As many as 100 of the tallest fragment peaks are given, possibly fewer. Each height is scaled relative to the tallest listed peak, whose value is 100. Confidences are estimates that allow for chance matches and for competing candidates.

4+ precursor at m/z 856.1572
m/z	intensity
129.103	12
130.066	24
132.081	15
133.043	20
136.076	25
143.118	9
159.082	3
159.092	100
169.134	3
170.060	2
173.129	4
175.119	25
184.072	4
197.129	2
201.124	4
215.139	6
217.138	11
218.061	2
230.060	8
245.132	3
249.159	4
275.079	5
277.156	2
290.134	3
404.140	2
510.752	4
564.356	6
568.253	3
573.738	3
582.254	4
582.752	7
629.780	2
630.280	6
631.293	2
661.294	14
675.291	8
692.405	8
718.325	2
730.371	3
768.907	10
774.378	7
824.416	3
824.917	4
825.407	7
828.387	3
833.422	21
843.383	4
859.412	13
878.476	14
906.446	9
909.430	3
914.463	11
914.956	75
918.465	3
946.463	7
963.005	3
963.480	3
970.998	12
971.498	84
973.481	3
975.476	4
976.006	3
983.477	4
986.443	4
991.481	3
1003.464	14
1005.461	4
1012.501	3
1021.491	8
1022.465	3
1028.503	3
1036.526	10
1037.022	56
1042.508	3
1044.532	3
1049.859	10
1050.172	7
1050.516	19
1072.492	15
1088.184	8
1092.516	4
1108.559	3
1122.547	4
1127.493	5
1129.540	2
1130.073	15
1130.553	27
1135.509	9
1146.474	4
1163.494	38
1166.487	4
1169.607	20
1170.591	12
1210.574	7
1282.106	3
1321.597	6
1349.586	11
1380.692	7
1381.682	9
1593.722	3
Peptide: C[Carbamidomethyl]NSIRVESGC[Carbamidomethyl]WMLYERPNYQGQ[Deamidated]QYLLR
Confidence in the match: good, 85%
Also possible: C[Carbamidomethyl]NSIRVESGC[Carbamidomethyl]WMLYERPNYQGQQ[Deamidated]YLLR, speculative, 10%
The site of the modification is ambiguous.
Formula: C148H225N43O45S3 | Explained intensity: 65% | Cleavages seen: 17 of 26 | Protein: Gamma-crystallin C (CRYGC, P07315) | Position in protein: 33-59 | Protein's organism: Homo sapiens | Order not fixed by the main ion series: C1-N2, S3-R5, S8-G9, P17-N18, Y19-Q20, G21-Q22, Y24-L26
What each peak is (first sequence):
a1: 133.043
Y immonium: 136.076
W immonium: 159.092
int. SI-CO: 173.129
y1: 175.119
int. SI: 201.124
int. ML-CO: 217.138
int. GC[Carbamidomethyl]: 218.061
int. ML: 245.132
int. LY-CO: 249.159
b2: 275.079
int. LY: 277.156
int. GC[Carbamidomethyl]W: 404.140
y4: 564.356
b10-NH3^2: 573.738
b10^2: 582.254
b5: 631.293
b11^2: 675.291
y5: 692.405
b6: 730.371
y12^2: 768.907
y13-H2O^2: 824.416
y13-NH3^2: 824.917
y13^2: 833.422
b7: 859.412
y7: 878.476
y14-NH3^2: 906.446
y14^2: 914.956
y15^2: 971.498
a9: 975.476
b9-NH3: 986.443
b9: 1003.464
y16-NH3^2: 1028.503
y16^2: 1037.022
y25^3: 1049.859
y17^2: 1130.073
a10: 1135.509
b10-NH3: 1146.474
b10: 1163.494
y9: 1169.607
y20^2: 1282.106
b11: 1349.586
y11: 1380.692
b13: 1593.722

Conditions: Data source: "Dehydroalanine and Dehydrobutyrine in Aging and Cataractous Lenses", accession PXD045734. Material from Homo sapiens was analysed. Sample details: material: lens fiber cells; extract: urea-insoluble fraction; lens region: cortex. The protein sample was treated with trypsin for digestion. Mass spectrometer Q Exactive, fragmentation HCD.